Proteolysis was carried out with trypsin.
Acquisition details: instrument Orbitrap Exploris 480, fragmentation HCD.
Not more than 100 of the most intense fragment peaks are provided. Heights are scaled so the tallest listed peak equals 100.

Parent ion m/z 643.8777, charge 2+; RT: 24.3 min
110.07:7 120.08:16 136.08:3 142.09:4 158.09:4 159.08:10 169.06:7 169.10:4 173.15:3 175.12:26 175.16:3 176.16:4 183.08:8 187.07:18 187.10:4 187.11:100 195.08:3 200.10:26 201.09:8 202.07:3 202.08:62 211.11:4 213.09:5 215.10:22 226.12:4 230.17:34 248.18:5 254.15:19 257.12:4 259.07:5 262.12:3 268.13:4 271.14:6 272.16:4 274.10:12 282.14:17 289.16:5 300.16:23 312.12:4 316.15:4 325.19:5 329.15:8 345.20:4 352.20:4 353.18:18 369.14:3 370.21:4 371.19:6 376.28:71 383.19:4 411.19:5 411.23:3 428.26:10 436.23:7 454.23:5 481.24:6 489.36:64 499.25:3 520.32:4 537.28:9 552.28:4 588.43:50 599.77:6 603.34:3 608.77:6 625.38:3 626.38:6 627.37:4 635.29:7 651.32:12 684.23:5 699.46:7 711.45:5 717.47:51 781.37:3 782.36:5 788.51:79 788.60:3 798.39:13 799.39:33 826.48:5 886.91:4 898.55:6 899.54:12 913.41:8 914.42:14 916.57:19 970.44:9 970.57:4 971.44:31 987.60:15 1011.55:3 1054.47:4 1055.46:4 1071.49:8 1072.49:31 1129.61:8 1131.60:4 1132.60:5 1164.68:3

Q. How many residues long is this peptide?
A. The peptide is 10 residues long.

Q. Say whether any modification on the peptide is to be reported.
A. Yes. On the peptide: a TMT 6/10/11-plex tag on K10.

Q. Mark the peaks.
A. y1 +K[TMT6plex] (376.28) | y2 +I (489.36) | y3 +V (588.43) | y4 +E (717.47) | y5 +A (788.51) | y6 +Q (916.57) | y7 +A (987.60) | b2 +EG (187.07) | b3 +I (300.16) | b4 +A (371.19) | b5 +Q (499.25) | y4-H2O (699.46) | y6-H2O (898.55) | y6-NH3 (899.54) | b2-H2O (169.06) | b3-H2O (282.14) | b4-H2O (353.18) | b5-H2O (481.24) | b6-H2O (552.28) | b8-NH3 (781.37) | a2 (159.08) | a3 (272.16) | internal AE-H2O (183.08) | internal AQ (200.10) | internal AE (201.09) | internal AQA (271.14) | internal QAE (329.15) | internal GIAQ (370.21) | whole tag (230.17)

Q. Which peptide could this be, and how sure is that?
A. EGIAQAEVIK[TMT6plex]
Probability: 0.99

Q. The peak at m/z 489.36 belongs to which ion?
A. The peak at m/z 489.36 belongs to y2, i.e. the last 2 residues (IK), charge 1+.

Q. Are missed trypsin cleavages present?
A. Missed sites: 0.

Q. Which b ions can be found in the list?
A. b2, b3, b4 and b5.

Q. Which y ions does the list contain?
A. y1, y2, y3, y4, y5, y6 and y7.